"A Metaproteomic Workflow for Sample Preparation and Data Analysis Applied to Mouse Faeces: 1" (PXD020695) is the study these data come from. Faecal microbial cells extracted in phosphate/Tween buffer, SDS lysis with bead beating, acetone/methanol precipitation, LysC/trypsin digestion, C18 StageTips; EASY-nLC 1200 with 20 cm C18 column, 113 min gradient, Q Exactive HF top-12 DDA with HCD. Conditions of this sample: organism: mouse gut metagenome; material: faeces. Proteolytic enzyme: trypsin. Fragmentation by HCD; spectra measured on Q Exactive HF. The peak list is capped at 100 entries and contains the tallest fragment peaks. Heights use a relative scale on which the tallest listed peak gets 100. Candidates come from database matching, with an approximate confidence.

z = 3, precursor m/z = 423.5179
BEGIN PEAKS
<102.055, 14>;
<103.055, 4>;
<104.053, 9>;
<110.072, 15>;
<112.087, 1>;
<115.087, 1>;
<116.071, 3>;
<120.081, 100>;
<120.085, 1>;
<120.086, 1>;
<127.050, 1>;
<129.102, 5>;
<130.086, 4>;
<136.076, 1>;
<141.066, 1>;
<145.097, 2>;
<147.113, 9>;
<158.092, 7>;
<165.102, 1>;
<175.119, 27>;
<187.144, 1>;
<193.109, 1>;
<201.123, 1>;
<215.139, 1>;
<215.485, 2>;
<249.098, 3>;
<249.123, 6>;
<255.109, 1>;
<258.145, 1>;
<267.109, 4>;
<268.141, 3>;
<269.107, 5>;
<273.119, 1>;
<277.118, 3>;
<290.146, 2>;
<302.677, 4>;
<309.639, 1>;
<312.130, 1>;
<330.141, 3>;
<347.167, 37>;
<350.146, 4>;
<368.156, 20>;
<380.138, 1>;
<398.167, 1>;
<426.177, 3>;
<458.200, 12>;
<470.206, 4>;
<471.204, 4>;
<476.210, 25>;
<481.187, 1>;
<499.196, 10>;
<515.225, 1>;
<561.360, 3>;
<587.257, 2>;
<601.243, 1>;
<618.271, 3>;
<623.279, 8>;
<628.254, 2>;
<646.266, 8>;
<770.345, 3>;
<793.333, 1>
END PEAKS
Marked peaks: 102.055 -> Imm-E; 104.053 -> Imm-M; 110.072 -> Imm-H; 112.087 -> Imm-R-NH3; 120.081 -> Imm-F; 158.092 -> y1-NH3; 175.119 -> y1; 249.098 -> EH-H2O internal; 249.123 -> FE-CO internal; 267.109 -> EH internal; 269.107 -> HM internal; 273.119 -> y2-NH3; 277.118 -> FE internal; 290.146 -> y2; 330.141 -> y3-NH3; 347.167 -> y3; 350.146 -> b3-H2O; 368.156 -> b3; 458.200 -> y4-H2O; 471.204 -> a4; 476.210 -> y4; 481.187 -> b4-H2O; 499.196 -> b4; 618.271 -> a5; 623.279 -> y5; 628.254 -> b5-H2O; 646.266 -> b5; 770.345 -> y6; 793.333 -> b6
Peptide: TEHMFFEGDR
P(correct): 99%
Modifications: none; Calculated mass: 1267.5292 Da; Explained intensity: 83%; Cleavages seen: 7 of 9; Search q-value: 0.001; Measured neutral mass: 1267.532 Da